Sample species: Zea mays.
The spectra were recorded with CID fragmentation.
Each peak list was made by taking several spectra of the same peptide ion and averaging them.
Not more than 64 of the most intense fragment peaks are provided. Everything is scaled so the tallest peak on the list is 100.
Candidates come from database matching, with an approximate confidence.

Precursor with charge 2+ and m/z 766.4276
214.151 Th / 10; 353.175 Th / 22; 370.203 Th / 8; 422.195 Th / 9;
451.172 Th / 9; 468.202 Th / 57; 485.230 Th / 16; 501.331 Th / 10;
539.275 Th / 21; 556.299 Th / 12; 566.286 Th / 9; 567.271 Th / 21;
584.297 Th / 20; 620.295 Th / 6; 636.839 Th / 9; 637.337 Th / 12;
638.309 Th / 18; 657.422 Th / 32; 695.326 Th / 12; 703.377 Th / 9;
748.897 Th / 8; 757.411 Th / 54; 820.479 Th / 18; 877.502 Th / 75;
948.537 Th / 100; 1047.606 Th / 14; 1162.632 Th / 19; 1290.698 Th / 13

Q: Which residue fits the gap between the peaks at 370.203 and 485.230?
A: Gap 115.027: aspartate (D), residue mass 115.027.

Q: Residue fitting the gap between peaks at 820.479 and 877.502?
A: Observed 57.023, residue mass 57.021, matched to glycine (G).

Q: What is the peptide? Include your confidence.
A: QLQDVAGYGVALAVK
Match probability: 99%
Other candidates: nothing close

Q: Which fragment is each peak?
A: 214.151 -> a2; 353.175 -> b3-NH3; 370.203 -> b3; 468.202 -> b4-NH3; 485.230 -> b4; 501.331 -> y5; 556.299 -> a5; 566.286 -> b5-H2O; 567.271 -> b5-NH3; 584.297 -> b5; 636.839 -> y13-H2O 2+; 637.337 -> y13-H2O 2+ iso1; 638.309 -> b6-NH3; 657.422 -> y7; 695.326 -> b7-NH3; 757.411 -> p-H2O 2+; 820.479 -> y8; 877.502 -> y9; 948.537 -> y10; 1047.606 -> y11; 1162.632 -> y12; 1290.698 -> y13

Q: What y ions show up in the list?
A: y5, y7, y8, y9, y10, y11, y12 and y13.

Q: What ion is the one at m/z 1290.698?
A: m/z 1290.698 is y13: the last 13 residues (QDVAGYGVALAVK), charge 1+.

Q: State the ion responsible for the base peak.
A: The peak at m/z 948.537 belongs to y10, i.e. the last 10 residues (AGYGVALAVK), charge 1+.